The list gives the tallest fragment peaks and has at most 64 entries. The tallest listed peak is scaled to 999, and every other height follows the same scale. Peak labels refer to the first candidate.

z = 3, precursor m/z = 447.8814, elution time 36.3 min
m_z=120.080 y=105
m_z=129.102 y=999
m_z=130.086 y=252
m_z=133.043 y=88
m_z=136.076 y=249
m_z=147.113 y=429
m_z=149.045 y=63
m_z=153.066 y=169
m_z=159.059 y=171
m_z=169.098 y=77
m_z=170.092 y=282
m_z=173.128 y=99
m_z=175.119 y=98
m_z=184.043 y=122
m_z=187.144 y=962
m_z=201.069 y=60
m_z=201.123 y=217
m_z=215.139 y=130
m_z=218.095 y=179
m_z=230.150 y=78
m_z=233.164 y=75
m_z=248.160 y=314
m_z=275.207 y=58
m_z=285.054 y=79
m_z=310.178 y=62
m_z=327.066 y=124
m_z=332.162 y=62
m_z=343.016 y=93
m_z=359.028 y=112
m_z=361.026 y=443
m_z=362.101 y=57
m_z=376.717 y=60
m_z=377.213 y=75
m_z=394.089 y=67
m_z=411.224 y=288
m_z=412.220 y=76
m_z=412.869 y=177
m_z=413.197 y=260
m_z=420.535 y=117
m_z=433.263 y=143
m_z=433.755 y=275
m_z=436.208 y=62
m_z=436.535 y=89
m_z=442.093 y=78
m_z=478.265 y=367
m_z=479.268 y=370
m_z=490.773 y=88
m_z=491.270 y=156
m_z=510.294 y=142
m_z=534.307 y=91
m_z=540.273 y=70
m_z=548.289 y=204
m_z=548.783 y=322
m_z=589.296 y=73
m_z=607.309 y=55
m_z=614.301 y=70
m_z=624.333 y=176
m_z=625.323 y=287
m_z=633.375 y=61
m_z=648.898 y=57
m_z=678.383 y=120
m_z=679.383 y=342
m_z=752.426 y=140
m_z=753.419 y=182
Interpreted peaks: 147.113 -> y1, 248.160 -> y2, 411.224 -> y3, 510.294 -> y4, 625.323 -> y5, 753.419 -> y6, 377.213 -> y6^2, 433.755 -> y7^2, 491.270 -> y8^2, 548.783 -> y9^2, 614.301 -> y10^2, 129.102 -> y1-H2O, 130.086 -> y1-NH3, 230.150 -> y2-H2O, 607.309 -> y5-H2O, 540.273 -> y9-NH3^2, 218.095 -> a2, 362.101 -> internal MDD, 136.076 -> immonium Y
Match: NMDDIKN[Deamidated]VYTK
Probability: 0.95
PTMs: deamidation on N7; Theoretical neutral mass: 1340.6282 Da; Precursor mass error: -4.4 ppm; Intensity explained: 39%; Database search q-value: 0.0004

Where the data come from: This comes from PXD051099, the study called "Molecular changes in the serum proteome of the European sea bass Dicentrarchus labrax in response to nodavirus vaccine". The sample was sourced from Dicentrarchus labrax. The study characterises the serum proteome of European sea bass by shotgun proteomics and compares serum from fish vaccinated against red-spotted grouper nervous necrosis nodavirus (RGNNV) with serum from unvaccinated fish. Sample details: material: blood serum. Peptides were generated by digestion with trypsin. The mass spectrometer used for acquisition was Orbitrap Exploris 480.